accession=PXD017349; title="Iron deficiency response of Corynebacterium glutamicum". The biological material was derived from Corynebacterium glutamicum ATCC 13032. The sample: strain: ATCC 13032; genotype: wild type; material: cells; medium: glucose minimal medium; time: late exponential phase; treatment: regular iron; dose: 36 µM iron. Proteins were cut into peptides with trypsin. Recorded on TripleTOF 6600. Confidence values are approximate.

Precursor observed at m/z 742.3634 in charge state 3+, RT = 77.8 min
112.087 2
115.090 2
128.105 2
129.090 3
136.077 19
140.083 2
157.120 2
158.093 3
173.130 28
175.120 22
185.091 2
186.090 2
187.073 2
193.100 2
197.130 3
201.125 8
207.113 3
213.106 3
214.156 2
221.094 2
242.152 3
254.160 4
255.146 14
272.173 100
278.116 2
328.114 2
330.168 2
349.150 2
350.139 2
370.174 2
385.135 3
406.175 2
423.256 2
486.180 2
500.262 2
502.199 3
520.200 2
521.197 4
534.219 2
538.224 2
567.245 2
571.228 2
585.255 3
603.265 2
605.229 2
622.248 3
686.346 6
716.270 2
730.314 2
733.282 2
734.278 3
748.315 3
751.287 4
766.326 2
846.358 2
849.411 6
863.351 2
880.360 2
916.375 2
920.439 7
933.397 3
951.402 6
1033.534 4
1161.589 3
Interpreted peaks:
y1	175.120
y2	272.173
y6	686.346
y7	849.411
y8	920.439
y9	1033.534
y10	1161.589
b2	201.125
b3	330.168
b6	603.265
b7	766.326
b8	880.360
b9	951.402
y1-NH3	158.093
y2-H2O	254.160
y2-NH3	255.146
y3-NH3	370.174
b6-H2O	585.255
b7-H2O	748.315
b8-NH3	863.351
b9-H2O	933.397
a2	173.130
internal-GE	187.073
internal-IQ-CO	214.156
internal-GY	221.094
internal-IQ	242.152
internal-YN	278.116
internal-YNA	349.150
internal-GYNA	406.175
immonium R-NH3	112.087
immonium Y	136.077
Candidates:
  TVETDGYNAIQIAYGEIDPR (prob. 99%)
PTMs: none | Elemental formula: C97H149N25O35 | Calculated mass: 2224.0648 Da | Backbone bonds with an ion: 13 of 19 | Protein: Large ribosomal subunit protein uL3 (rplC, Q8NT09) | Protein positions: 44-63 | Organism: Corynebacterium glutamicum